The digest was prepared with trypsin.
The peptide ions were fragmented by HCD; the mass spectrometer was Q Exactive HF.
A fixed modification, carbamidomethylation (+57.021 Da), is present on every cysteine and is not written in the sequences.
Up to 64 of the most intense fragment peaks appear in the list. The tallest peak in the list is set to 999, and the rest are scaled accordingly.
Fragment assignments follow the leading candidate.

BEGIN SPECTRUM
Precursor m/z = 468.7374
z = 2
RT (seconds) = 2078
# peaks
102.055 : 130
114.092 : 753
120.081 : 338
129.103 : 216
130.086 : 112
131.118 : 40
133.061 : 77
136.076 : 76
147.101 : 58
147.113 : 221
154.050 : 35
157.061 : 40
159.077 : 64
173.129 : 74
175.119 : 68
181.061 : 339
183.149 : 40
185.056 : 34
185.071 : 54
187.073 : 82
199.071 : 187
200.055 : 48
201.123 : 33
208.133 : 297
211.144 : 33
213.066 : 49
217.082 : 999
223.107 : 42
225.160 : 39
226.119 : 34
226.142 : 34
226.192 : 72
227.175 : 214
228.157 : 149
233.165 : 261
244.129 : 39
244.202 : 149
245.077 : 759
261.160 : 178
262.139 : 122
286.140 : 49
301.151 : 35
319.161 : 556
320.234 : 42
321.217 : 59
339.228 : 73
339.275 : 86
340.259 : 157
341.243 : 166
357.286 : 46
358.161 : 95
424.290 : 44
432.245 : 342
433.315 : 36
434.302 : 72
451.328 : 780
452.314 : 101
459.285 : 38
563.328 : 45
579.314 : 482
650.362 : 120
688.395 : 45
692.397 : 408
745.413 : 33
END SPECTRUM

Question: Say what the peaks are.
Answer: imm(E) at 102.06 | imm(F) at 120.08 | y1-H2O at 129.10 | y1-NH3 at 130.09 | y1 at 147.11 | a2 at 217.08 | internal LF-CO at 233.17 | y2-H2O at 244.13 | b2 at 245.08 | internal LF at 261.16 | y2 at 262.14 | internal LGD at 286.14 | y3-H2O at 301.15 | y3 at 319.16 | b3 at 358.16 | y4 at 432.25 | y5 at 579.31 | y6 at 692.40

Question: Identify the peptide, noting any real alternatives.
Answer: DELFLGDK (99%)

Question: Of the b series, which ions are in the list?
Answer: b2 and b3.